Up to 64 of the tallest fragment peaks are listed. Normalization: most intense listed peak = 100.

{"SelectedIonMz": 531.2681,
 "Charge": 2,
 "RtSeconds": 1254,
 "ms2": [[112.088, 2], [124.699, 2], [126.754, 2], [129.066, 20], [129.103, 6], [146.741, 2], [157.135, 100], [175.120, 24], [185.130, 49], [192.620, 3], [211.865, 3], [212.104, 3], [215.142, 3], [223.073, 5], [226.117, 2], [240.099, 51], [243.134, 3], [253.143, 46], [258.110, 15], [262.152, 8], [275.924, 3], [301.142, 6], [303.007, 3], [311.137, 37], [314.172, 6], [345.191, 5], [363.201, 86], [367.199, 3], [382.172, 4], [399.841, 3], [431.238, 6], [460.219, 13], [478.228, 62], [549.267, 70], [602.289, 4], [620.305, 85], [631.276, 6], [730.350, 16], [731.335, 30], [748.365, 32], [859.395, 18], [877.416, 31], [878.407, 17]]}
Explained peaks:
y1 +R	175.120
y2 +S	262.152
y3 +T	363.201
y4 +D	478.228
y5 +A	549.267
y6 +A	620.305
y7 +Q	748.365
b2 +AL	185.130
b3 +E	314.172
y3-H2O	345.191
y4-H2O	460.219
y6-H2O	602.289
y7-H2O	730.350
y7-NH3	731.335
y8-H2O	859.395
a2	157.135
internal-LE-CO	215.142
internal-EQ-H2O	240.099
internal-LE	243.134
internal-EQ	258.110
immonium R-NH3	112.088
ID: ALEQAADTSR [99%]
Modifications: none; Formula: C42H72N14O18; Calculated monoisotopic mass: 1060.5149 Da; Precursor mass error: +6.3 ppm; Matched intensity: 76%; Bonds covered: 8 of 9; From protein: Cell cycle and apoptosis regulator protein 2 (CCAR2, Q8N163); Location: 470-479; Measured neutral mass: 1060.522 Da

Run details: The sample was prepared from Homo sapiens. MS2 fragmentation method: HCD.